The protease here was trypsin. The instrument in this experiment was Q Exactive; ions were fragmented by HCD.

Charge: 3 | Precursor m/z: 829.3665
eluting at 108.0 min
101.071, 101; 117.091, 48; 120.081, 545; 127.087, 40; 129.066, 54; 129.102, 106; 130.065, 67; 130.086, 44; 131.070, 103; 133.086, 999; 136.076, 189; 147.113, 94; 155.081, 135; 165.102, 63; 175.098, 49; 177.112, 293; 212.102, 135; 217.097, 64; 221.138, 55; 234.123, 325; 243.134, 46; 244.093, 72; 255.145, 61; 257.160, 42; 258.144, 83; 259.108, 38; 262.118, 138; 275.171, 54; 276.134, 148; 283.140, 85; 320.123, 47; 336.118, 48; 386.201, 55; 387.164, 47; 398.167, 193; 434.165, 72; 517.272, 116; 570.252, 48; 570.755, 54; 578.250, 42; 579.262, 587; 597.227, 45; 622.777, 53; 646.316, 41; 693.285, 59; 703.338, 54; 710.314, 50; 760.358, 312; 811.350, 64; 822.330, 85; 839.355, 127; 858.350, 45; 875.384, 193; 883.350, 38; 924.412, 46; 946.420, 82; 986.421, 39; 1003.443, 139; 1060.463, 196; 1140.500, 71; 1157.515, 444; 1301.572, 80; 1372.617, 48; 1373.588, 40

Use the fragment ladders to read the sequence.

The uncharged mass of the precursor at m/z 829.3665 (3+) is 2485.078 Da.

y series, read from the C-terminus, beginning at water plus a proton (19.018):
y1 147.113: +128.095 = K
y2 275.171: +128.058 = Q
y4 517.272: +242.101 = tentatively N + Q, order unknown
y5 646.316: +129.044 = E
y6 703.338: +57.022 = G
y7 760.358: +57.020 = G
y8 875.384: +115.026 = D
y9 946.420: +71.036 = A
y10 1003.443: +57.023 = G
y11 1060.463: +57.020 = G
y12 1157.515: +97.052 = P
y14 1301.572: +144.057 = tentatively G + S, order unknown
y15 1372.617: +71.045 = A
Last y ion to whole peptide (MH+): 1113.47 = an unresolved gap

b series (read from the N-terminus; start 1.007, a proton):
b2 262.118: +261.111 = tentatively F + N, order unknown
b4 434.165: +172.047 = tentatively D + G, order unknown
b5 597.227: +163.062 = Y
b6 710.314: +113.087 = L/I
b7 839.355: +129.041 = E
b8 986.421: +147.066 = F

Joining the ladders at b 986.421 and y 1372.617: 128.05 = Q

Partial sequence: [261.111][172.047]YLEFQA[144.057]PGGADGGE[242.101]QK. Mass does not tell L from I, so L stands for either.

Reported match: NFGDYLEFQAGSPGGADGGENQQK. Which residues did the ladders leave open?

261.111 Da is NF, whose residues add up to 261.111.
172.047 Da is GD, whose residues add up to 172.048.
144.057 Da is GS, whose residues add up to 144.053.
242.101 Da is NQ, whose residues add up to 242.102.
Peptide mass: 2485.078 Da (calculated).

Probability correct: 0.99
Peak identities: 101.071 -> Q immonium | 120.081 -> F immonium | 127.087 -> int PG-CO | 129.066 -> int AG | 129.102 -> y(1)-H2O | 130.086 -> y(1)-NH3 | 136.076 -> Y immonium | 147.113 -> y(1) | 155.081 -> int PG | 212.102 -> int PGG | 234.123 -> a(2) | 243.134 -> int LE | 244.093 -> int EN | 257.160 -> y(2)-H2O | 258.144 -> y(2)-NH3 | 262.118 -> b(2) | 275.171 -> y(2) | 276.134 -> int FQ | 283.140 -> int PGGA | 320.123 -> int FGD | 336.118 -> int GDY | 386.201 -> y(3)-NH3 | 398.167 -> int PGGAD | 434.165 -> b(4) | 517.272 -> y(4) | 570.252 -> y(12)-H2O^2 | 570.755 -> y(12)-H2O^2 M+1 | 579.262 -> y(12)^2 | 597.227 -> b(5) | 622.777 -> y(13)^2 | 646.316 -> y(5) | 693.285 -> b(6)-NH3 | 703.338 -> y(6) | 710.314 -> b(6) | 760.358 -> y(7) | 822.330 -> b(7)-NH3 | 839.355 -> b(7) | 858.350 -> y(8)-NH3 | 875.384 -> y(8) | 946.420 -> y(9) | 986.421 -> b(8) | 1003.443 -> y(10) | 1060.463 -> y(11) | 1140.500 -> y(12)-NH3 | 1157.515 -> y(12) | 1301.572 -> y(14) | 1372.617 -> y(15)